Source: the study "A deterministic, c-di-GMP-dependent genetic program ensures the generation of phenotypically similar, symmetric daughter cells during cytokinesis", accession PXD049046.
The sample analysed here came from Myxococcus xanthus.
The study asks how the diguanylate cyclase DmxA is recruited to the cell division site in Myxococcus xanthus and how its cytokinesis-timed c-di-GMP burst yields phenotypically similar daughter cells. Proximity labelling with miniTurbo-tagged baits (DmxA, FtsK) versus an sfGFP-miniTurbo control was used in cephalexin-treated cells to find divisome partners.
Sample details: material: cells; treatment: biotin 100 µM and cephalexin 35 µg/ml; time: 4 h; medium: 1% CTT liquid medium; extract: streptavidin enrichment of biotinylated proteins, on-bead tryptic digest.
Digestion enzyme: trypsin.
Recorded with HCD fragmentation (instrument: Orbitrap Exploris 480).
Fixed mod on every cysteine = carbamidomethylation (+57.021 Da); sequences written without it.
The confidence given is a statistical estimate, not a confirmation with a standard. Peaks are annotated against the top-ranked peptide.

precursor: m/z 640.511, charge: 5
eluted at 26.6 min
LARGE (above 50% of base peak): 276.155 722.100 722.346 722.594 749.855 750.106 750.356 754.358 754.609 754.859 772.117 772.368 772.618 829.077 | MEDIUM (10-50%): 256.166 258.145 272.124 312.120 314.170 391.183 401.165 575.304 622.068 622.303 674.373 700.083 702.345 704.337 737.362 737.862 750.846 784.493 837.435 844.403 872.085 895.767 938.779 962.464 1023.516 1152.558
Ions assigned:
y2+ +EK: 276.155
y3+ +D: 391.183
y5+ +AI: 575.304
y6+ +V: 674.373
y7+ +Y: 837.435
y8+ +W: 1023.516
y9+ +E: 1152.558
y15++: 844.403
y22+++: 829.077
y23+++ +E: 872.085
y24+++ +A: 895.767
y25+++ +E: 938.779
y26+++ +A: 962.464
b3+ +LAE: 314.170
y2-H2O+: 258.145
int AEA: 272.124
int AEAE: 401.165
Plausible peptides: {"LAEAEAEPDKEEAKANAAAHEWYVAIDEK": "very likely"}
Modifications: none; Chemical formula: C140H212N36O50; Theoretical neutral mass: 3197.5153 Da; Matched intensity: 31%; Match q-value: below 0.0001; Measured neutral mass: 3197.519 Da; Order taken from the database: L1-E3, P8-K14, A15-H20, A25-I26, E28-K29